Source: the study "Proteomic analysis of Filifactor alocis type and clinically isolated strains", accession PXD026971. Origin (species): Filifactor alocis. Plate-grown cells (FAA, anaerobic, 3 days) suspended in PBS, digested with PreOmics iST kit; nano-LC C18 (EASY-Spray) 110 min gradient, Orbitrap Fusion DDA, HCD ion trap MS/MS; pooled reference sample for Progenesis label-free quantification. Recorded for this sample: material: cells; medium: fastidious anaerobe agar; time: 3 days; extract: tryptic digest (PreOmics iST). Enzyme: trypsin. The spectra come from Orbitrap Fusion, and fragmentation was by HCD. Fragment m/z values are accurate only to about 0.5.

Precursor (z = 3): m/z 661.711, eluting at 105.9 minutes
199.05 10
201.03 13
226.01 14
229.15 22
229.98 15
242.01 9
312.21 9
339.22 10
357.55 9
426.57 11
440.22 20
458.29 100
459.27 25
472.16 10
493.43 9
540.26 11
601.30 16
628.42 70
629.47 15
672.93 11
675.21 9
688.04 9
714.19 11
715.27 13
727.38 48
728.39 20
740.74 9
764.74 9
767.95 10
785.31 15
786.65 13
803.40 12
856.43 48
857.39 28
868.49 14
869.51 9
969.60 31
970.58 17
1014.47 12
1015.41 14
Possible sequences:
1. IDFPQLATQLEVGIPTLK (very strong, 99%)
Modifications: none
Molecular formula: C92H151N21O27
Monoisotopic mass: 1982.1088 Da
Bonds covered: 8 of 17
Organism: Filifactor alocis
Precursor neutral mass: 1982.111 Da
Fragment annotation: 458.29 [y4], 628.42 [y6], 727.38 [y7], 856.43 [y8], 969.60 [y9], 229.15 [b2], 601.30 [b5], 785.31 [b7], 1014.47 [b9], 440.22 [y4-H2O], 540.26 [y10-H2O++], 868.49 [b8-H2O], 201.03 [a2], 459.27 [y4 13C], 629.47 [y6 13C], 728.39 [y7 13C], 857.39 [y8 13C], 869.51 [b8-H2O 13C], 970.58 [y9 13C]